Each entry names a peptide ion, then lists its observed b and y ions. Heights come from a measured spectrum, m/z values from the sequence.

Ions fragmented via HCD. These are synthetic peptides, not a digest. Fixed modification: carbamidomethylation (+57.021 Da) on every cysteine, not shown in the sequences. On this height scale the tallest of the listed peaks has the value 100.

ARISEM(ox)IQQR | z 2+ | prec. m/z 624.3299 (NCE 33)
<peaks>
175.119 (100) y1
557.304 (83) b5
907.430 (61) y7
228.146 (52) b2
1020.514 (47) y8
691.356 (32) y5
817.424 (30) b7
431.236 (29) y3
303.178 (27) y2
544.320 (27) y4
704.340 (27) b6
945.482 (23) b8
510.761 (18) y8++
1073.541 (17) b9
352.673 (14) b6++
820.398 (12) y6
341.230 (11) b3
428.262 (11) b4
</peaks>

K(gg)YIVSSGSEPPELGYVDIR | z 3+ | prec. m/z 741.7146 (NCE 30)
<peaks>
579.811 (100) y10++
288.203 (47) y2
722.383 (27) y6
1061.563 (23) y9
1065.521 (18) b9
1158.615 (17) y10
531.285 (11) y9++
618.361 (11) b4
835.467 (11) y7
519.293 (10) b3
665.362 (5) y5
705.393 (5) b5
964.510 (5) y8
175.119 (4) y1
849.446 (4) b7
936.479 (4) b8
136.074 (3) Y immonium
403.230 (3) y3
406.208 (3) b2
502.298 (3) y4
792.425 (3) b6
</peaks>

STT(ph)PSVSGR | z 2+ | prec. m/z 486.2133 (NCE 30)
<peaks>
602.326 (100) y6
301.666 (20) y6++
505.273 (17) y5
189.087 (16) b2
319.172 (16) y3
370.101 (9) b3
418.241 (9) y4
175.119 (3) y1
783.340 (3) y7
232.140 (2) y2
442.697 (1) y8++
</peaks>